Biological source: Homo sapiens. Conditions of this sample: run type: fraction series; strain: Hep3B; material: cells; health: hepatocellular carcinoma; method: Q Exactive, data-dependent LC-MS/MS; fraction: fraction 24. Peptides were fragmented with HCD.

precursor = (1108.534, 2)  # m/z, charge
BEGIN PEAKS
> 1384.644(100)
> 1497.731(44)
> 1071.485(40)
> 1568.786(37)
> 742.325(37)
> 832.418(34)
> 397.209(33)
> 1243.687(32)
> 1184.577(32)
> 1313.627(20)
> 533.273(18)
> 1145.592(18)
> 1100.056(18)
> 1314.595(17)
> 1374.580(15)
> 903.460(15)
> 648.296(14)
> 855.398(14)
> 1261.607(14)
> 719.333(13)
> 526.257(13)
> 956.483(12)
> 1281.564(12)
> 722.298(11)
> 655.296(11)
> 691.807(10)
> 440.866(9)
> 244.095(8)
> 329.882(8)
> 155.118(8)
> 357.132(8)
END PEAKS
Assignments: y3 at 397.21; y4 at 526.26; b5 at 533.27; b6 at 648.30; y5 at 655.30; b7 at 719.33; y6 at 742.33; b8 at 832.42; y7 at 855.40; b9 at 903.46; y9 at 1071.49; b11 at 1145.59; y10 at 1184.58; y11 at 1313.63; y12 at 1384.64; y13 at 1497.73; y14 at 1568.79
Match: KAAFDDAIAELDTLSEESYK (prob. 0.99)
Mods: none | Monoisotopic mass: 2215.0532 Da | Explained intensity: 73% | Cleavages seen: 12 of 19 | Protein match: 14-3-3 protein epsilon (YWHAE, P62258) | Residues: 196-215 | Organism: Homo sapiens | Measured neutral mass: 2215.053 Da